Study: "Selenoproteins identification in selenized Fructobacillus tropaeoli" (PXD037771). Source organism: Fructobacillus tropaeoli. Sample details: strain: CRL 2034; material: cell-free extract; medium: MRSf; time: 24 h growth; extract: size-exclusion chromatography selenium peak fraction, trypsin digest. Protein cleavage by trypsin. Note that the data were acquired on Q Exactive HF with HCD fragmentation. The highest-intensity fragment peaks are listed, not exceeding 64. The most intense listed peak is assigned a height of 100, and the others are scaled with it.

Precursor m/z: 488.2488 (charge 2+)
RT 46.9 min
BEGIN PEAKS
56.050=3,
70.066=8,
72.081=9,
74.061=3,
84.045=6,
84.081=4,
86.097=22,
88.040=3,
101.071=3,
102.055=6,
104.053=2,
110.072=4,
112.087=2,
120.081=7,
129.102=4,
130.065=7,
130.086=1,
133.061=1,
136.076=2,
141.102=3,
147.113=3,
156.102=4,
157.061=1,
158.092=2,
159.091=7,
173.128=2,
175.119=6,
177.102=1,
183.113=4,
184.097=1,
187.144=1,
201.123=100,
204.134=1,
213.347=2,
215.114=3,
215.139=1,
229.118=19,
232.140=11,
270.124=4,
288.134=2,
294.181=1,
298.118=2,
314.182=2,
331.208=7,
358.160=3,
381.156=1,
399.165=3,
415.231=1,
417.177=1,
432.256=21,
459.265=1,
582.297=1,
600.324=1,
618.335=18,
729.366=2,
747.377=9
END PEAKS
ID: DIEWTVGR
Confidence: confident, 99%
Chemical formula: C43H66N12O14; Calculated monoisotopic mass: 974.4821 Da; Error: +0.9 ppm; Protein match: DNA ligase (ligA, A0ABM9MZ02); Order taken from the database: D1-I2
Annotation: 175.119 y(1)+; 232.140 y(2)+; 331.208 y(3)+; 432.256 y(4)+; 618.335 y(5)+; 747.377 y(6)+; 229.118 b(2)+; 358.160 b(3)+; 158.092 y(1)-NH3+; 215.114 y(2)-NH3+; 314.182 y(3)-NH3+; 415.231 y(4)-NH3+; 600.324 y(5)-H2O+; 729.366 y(6)-H2O+; 88.040 a(1)+; 201.123 a(2)+; 270.124 internal WT-H2O; 288.134 internal WT; 399.165 internal EWT-H2O; 417.177 internal EWT; 72.081 imm V; 74.061 imm T; 84.045 imm E-H2O; 86.097 imm L/I; 102.055 imm E; 112.087 imm R-NH3; 159.091 imm W